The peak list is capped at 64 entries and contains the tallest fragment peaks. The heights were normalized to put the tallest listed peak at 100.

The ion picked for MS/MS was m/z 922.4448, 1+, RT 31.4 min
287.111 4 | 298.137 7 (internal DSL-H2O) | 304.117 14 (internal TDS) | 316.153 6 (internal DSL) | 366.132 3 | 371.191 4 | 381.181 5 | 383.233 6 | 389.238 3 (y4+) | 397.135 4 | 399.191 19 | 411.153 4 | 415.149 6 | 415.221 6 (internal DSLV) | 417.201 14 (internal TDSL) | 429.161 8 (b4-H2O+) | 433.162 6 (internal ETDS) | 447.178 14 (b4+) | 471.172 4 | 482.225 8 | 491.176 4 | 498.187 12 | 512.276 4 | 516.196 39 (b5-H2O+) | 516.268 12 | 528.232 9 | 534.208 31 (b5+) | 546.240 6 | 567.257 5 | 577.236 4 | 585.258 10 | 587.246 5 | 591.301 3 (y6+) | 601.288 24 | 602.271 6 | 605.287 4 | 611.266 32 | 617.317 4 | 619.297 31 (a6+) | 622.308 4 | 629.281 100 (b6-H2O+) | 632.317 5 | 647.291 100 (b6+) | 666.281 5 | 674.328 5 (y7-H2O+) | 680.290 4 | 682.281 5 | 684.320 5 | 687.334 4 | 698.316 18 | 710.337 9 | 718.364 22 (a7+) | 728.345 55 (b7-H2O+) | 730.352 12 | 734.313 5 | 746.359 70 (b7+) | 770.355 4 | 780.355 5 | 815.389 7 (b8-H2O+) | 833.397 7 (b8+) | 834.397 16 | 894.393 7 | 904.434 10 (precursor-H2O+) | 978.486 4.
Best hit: TETDSLVSA (99%)
Monoisotopic mass: 921.4291 Da | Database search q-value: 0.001 | Source protein: Segment polarity protein dishevelled homolog DVL-3 (DVL3, Q92997) | Protein's organism: Homo sapiens | Neutral mass: 921.438 Da | Order not shown by the fragments: T1-T3

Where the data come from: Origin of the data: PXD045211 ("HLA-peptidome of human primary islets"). Sample species: Homo sapiens. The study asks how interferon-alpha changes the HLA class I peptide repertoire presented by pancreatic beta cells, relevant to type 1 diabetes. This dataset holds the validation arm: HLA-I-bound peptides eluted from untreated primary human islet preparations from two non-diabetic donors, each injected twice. Recorded for this sample: material: pancreatic islets; clinical group: non-diabetic donor; treatment: none (untreated); extract: HLA class I-bound peptides (W6/32 immunoprecipitation). Data were acquired on peptides that had not been treated with a protease. Instrument used: timsTOF SCP.